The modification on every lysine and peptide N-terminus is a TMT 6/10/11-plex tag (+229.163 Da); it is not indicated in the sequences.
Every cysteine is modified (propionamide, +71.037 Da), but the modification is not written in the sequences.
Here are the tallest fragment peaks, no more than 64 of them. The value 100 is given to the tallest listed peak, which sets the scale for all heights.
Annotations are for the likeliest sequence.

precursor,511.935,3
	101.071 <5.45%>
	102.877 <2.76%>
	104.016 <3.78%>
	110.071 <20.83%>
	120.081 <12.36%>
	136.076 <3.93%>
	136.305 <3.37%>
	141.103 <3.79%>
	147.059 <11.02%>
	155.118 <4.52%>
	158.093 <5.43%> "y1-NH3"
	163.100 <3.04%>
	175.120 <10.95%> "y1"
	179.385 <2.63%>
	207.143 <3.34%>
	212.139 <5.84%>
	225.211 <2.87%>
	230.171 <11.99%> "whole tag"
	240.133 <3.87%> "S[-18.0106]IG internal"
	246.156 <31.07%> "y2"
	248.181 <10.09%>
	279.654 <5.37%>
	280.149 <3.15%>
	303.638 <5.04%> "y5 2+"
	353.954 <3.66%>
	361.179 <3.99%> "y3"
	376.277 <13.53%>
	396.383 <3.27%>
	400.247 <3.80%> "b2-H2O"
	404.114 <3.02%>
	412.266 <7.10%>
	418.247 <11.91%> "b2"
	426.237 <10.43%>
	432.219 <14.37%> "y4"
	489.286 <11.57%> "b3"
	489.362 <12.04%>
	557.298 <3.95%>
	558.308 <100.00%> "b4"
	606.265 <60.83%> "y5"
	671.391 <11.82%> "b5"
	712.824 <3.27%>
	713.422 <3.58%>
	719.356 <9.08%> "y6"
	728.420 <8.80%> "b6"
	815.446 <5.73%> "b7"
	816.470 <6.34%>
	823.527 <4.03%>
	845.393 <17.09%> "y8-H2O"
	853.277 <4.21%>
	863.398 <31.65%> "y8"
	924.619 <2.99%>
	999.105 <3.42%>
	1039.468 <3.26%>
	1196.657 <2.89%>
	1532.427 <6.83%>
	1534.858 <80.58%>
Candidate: TSAS[-18.0106]IGSLCADAR, probability 0.90
Elemental formula: C60[13C]4H109N18[15N]O22S
Intensity explained: 56%
Cleavages seen: 11 of 12
Source protein: Myelin proteolipid protein (Plp1, P60202)
Residues whose order the peaks leave open: T1-S2

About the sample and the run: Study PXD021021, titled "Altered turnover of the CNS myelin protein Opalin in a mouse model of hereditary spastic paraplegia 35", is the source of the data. Species: Mus musculus. enzyme=trypsin. Recorded on LTQ Orbitrap Velos. Where isotope peaks gave a fragment's charge, it was converted to its singly charged m/z.